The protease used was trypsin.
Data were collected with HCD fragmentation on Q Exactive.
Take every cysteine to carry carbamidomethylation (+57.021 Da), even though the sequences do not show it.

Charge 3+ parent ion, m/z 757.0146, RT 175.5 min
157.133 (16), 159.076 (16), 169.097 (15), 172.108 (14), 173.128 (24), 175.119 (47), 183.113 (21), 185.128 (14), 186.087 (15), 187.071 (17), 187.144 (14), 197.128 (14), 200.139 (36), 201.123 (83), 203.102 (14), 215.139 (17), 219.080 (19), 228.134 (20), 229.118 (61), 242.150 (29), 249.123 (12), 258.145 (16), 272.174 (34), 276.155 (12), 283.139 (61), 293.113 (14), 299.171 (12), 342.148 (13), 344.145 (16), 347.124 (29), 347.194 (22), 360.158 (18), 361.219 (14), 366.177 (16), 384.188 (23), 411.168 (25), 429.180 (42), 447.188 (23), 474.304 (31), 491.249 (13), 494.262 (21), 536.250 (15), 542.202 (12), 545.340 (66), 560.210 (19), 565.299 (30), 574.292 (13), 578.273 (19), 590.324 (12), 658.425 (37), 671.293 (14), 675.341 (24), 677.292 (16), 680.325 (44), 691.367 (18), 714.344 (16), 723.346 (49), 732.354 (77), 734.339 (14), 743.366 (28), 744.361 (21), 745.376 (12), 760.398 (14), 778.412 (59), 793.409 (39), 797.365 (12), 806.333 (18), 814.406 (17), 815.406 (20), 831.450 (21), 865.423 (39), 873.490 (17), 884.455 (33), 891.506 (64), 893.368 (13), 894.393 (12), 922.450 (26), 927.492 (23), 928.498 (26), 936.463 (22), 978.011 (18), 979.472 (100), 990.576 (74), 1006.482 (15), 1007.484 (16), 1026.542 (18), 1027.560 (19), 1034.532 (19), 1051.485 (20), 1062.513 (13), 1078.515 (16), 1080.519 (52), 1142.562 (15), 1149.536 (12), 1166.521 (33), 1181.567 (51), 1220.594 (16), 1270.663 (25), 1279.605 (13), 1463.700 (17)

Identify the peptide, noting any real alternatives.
{"EVMSMVEPGQTTGELDAFAEK": "99%"}

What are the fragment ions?
201.123: a2+ | 229.118: b2+ | 258.145: y2-H2O+ | 276.155: y2+ | 283.139: internal-PGQ | 342.148: b3-H2O+ | 347.194: y3+ | 360.158: b3+ | 384.188: internal-PGQT | 429.180: b4-H2O+ | 447.188: b4+ | 494.262: y4+ | 565.299: y5+ | 680.325: y6+ | 723.346: y14-H2O++ | 732.354: y14++ | 793.409: y7+ | 922.450: y8+ | 979.472: y9+ | 1062.513: y10-H2O+ | 1080.519: y10+ | 1181.567: y11+ | 1463.700: y14+

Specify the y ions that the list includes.
y2, y3, y4, y5, y6, y7, y8, y9, y10, y11 and y14.

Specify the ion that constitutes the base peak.
The ion at m/z 979.472 is y9+, corresponding to the last 9 residues (GELDAFAEK), charge 1+.

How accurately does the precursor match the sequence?
From the calculated m/z, 757.0169, an error of -3.1 ppm follows.